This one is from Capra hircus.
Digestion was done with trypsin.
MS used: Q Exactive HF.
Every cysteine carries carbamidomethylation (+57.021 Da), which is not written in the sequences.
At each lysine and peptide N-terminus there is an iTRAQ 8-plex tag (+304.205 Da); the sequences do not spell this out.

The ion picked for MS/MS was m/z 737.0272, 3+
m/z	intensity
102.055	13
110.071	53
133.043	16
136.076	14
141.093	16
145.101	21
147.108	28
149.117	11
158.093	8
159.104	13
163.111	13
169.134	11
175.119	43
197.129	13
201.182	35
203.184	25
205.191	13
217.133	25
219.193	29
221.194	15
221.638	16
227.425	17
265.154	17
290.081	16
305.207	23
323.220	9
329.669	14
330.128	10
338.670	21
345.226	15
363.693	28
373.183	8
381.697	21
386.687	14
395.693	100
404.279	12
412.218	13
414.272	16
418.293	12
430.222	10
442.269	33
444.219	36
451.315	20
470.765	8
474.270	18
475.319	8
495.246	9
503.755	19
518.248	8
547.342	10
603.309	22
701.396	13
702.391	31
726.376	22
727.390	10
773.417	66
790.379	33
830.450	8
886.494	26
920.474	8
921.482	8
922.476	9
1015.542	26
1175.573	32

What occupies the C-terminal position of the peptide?
Arginine, i.e. R.

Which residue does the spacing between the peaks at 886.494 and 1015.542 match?
The gap is 129.048, which matches glutamate (E), residue mass 129.043.

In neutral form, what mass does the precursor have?
The m/z less the proton mass (1.00728), all multiplied by 3, is 2208.060 Da.

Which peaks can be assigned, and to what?
imm(E) 102.055; imm(H) 110.071; imm(C(cam)) 133.043; y1-NH3 158.093; y1 175.119; b1++ 221.638; b2++ 265.154; internal-CE 290.081; b3-H2O++ 329.669; internal-EEA 330.128; b3++ 338.670; y3 345.226; b4-H2O++ 386.687; b4++ 395.693; a1 414.272; b1 442.269; b5++ 444.219; y4 474.270; y5 603.309; y6 702.391; y7 773.417; b4 790.379; y8 886.494; y9 1015.542; y10 1175.573

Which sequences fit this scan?
HSM(+15.99)NPFCEIAVEEAVR - 0.99

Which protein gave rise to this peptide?
Electron transfer flavoprotein subunit beta (ETFB, A0A452EW92), residues 36 to 51.

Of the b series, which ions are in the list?
b1, b2, b3, b4 and b5.

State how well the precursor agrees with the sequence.
The theoretical m/z is 737.0276, which gives an error of -0.6 ppm.